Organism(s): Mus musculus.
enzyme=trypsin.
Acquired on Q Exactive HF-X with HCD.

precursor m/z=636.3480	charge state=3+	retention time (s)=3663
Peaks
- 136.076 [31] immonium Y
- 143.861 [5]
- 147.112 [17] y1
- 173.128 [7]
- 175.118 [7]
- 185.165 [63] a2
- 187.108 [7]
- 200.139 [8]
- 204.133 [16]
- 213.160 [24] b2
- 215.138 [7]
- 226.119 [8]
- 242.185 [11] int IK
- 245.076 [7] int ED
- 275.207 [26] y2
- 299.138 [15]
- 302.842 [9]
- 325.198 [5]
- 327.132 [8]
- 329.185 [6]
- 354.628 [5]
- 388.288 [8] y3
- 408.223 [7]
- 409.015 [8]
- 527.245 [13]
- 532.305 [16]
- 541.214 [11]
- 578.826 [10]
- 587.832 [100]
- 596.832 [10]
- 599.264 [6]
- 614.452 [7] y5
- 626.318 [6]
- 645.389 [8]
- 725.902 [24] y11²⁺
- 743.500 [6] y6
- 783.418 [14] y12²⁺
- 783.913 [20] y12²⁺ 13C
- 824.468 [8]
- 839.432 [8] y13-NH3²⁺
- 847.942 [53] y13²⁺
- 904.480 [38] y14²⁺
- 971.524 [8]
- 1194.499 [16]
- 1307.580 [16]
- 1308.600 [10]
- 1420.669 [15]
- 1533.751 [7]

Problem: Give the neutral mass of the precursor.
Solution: 1906.022 Da; that is (m/z − 1.00728) times 3.

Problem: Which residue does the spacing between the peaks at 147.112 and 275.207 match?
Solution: For a gap of 128.095, the match is lysine (K), with residue mass 128.095.

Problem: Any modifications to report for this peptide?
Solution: No, there is none to report.

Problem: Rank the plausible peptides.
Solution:
#1 VLEDMRQEYELIIKK | very high

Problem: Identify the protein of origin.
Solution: Keratin, type I cytoskeletal 23 (Krt23, Q99PS0), residues 240 to 254.

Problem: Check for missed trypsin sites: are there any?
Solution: The chain stayed uncut after R6 and K14, which makes 2.